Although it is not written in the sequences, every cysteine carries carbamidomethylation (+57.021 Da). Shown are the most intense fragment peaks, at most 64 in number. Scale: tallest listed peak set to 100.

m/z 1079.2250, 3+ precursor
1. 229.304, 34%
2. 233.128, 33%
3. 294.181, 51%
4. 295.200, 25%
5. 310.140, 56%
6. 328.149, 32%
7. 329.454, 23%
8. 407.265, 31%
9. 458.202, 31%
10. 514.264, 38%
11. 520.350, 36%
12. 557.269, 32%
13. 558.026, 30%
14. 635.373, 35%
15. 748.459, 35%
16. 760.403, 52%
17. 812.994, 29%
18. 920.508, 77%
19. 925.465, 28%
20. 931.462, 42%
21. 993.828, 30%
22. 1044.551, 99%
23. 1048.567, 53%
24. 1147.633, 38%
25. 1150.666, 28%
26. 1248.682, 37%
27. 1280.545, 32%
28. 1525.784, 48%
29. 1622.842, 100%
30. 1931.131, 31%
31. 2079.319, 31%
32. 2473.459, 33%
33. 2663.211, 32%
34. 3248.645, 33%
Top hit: ELPTEPPFTAFVGNLPYNTVQGDIDIIFK
Confidence: 90%
PTMs: none
Formula: C152H227N33O45
Monoisotopic mass: 3234.6489 Da
Matched intensity: 48%
Cleavages seen: 11 of 28
Organism: Sparus aurata
Residues whose order the peaks leave open: E1-L15, Y17-N18, G22-D23, F28-K29
Ions assigned: 294.181 = y2, 407.265 = y3, 520.350 = y4, 635.373 = y5, 748.459 = y6, 920.508 = y8, 1048.567 = y9, 1147.633 = y10, 1248.682 = y11, 1525.784 = y13, 1622.842 = y14, 310.140 = PTE-H2O internal, 328.149 = PTE internal, 514.264 = PPFTA internal

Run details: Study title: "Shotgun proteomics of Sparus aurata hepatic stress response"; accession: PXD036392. The sample was obtained from Sparus aurata. Sample details: material: liver; trial: overcrowding; time: 54 days. Digestion was done with trypsin. The experiment used Q Exactive as its mass spectrometer.